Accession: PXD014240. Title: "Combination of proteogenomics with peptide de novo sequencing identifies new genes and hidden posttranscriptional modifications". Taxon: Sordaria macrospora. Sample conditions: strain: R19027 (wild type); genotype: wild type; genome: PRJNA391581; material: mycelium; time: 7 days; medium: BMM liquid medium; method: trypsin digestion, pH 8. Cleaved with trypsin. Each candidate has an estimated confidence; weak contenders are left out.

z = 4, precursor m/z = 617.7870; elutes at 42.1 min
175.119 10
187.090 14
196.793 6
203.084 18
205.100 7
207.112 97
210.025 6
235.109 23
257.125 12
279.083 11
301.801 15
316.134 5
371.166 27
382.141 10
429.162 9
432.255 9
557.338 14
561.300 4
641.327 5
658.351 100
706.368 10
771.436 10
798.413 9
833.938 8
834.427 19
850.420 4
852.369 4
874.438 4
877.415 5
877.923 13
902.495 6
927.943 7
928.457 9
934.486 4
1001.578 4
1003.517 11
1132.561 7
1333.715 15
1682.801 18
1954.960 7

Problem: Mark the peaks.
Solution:
175.119: y1
432.255: y3
561.300: y4
658.351: y5
771.436: y6
1003.517: y8
1132.561: y9
1682.801: y14
877.415: y15^2
927.943: y16^2
235.109: b2
382.141: b3
641.327: y5-17
207.112: a2
279.083: M(ox)M internal

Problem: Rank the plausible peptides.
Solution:
1) SFM(ox)MTTAGQIDHETMLPEKER, strong
2) SFMM(ox)TTAGQIDHETMLPEKER, very weak
The peaks do not settle the modification site.
Probable co-eluting peptide: NAANFVGDKVQGATATASK (3+), giving b3 257.125, b4 371.166, y8 706.368, y9 834.427